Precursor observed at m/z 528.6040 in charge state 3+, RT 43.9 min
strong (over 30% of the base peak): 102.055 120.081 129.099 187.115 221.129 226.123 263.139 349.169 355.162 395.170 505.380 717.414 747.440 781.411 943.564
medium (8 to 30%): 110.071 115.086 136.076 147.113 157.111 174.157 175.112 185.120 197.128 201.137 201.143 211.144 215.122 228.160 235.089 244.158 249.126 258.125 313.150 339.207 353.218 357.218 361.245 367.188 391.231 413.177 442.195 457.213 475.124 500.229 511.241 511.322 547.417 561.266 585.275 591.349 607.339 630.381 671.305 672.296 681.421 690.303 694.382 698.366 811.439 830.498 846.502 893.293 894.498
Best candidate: TFSPQEISSM(+15.99)VLTK
Confidence: confident
Runners-up: none
Modifications: oxidation on M10
Chemical formula: C69H114N16O24S
Explained intensity: 34%
Backbone bonds with an ion: 8 of 13
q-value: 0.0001
Precursor neutral mass: 1582.790 Da
Residues whose order the peaks leave open: T1-F2, S3-Q5, M10-V11, L12-T13
Marked peaks: 102.055 is imm(E), 120.081 is imm(F), 147.113 is y1, 221.129 is a2, 249.126 is b2, 313.150 is SPQ internal, 355.162 is PQE internal, 361.245 is y3, 442.195 is SPQE internal, 561.266 is b5, 607.339 is y5, 630.381 is y6-CH4SO, 672.296 is b6-H2O, 690.303 is b6, 694.382 is y6, 717.414 is y7-CH4SO, 781.411 is y7, 830.498 is y8-CH4SO, 894.498 is y8

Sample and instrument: The sample was digested using trypsin.